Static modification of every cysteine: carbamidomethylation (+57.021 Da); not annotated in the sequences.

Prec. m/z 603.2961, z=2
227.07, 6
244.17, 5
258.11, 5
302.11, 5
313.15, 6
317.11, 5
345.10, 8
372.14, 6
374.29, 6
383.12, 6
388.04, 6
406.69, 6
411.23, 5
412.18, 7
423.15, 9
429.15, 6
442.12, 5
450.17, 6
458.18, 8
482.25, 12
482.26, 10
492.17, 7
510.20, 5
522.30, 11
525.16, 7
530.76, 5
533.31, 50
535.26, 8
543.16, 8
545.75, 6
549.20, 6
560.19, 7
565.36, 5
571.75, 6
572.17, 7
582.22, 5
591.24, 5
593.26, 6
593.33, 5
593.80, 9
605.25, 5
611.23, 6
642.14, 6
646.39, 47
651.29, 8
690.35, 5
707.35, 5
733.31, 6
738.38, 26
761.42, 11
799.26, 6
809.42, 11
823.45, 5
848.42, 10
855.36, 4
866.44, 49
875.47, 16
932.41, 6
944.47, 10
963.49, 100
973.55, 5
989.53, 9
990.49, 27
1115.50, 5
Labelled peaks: y4 = 533.31 | y5 +I = 646.39 | y6 +D = 761.42 | y7 +N = 875.47 | y8 +D = 990.49 | b5 = 560.19 | int. DND = 345.10
Putative peptide: TNDNDICLLK [confident]
Chemical formula: C49H84N14O19S | Theoretical neutral mass: 1204.5758 Da | Intensity explained: 24% | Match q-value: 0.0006

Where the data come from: Proteolysis was carried out with trypsin. The spectra were recorded on timsTOF Pro.